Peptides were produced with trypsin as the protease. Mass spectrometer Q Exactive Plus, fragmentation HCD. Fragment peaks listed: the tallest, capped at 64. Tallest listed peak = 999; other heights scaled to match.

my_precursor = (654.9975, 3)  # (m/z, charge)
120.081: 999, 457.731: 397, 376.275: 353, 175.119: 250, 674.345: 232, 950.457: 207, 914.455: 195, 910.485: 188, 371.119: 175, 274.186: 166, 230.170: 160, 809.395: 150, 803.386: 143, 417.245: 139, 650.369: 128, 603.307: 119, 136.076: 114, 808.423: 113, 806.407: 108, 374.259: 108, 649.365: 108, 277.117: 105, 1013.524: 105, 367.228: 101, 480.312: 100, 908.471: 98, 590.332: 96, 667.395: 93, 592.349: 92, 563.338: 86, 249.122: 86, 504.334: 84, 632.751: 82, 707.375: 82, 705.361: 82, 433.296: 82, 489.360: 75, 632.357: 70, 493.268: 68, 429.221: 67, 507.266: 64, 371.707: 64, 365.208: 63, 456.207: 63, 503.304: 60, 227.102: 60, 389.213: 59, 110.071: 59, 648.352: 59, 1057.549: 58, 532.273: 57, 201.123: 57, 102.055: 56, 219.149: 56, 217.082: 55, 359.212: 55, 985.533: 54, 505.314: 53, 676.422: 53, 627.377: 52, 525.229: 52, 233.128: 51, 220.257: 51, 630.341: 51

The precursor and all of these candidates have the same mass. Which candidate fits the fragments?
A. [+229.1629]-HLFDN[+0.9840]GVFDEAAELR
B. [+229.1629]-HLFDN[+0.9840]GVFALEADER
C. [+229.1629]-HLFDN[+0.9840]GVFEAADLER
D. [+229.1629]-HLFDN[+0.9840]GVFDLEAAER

Candidate C. Match counts for b and y ions: 13 for A, 12 for B, 16 for C and 12 for D.

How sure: near certain, 98%
Labelled peaks: Imm-E at 102.055 | Imm-H at 110.071 | Imm-F at 120.081 | y1 at 175.119 | cleaved tag at 230.170 | FE-CO internal at 249.122 | FE internal at 277.117 | b1 at 367.228 | b4^2 at 371.707 | y3 at 417.245 | b5^2 at 429.221 | b6^2 at 457.731 | b2 at 480.312 | b7^2 at 507.266 | y4 at 532.273 | y5 at 603.307 | b3 at 627.377 | y6 at 674.345 | y7 at 803.386 | b6 at 914.455 | y8 at 950.457 | a7 at 985.533 | b7 at 1013.524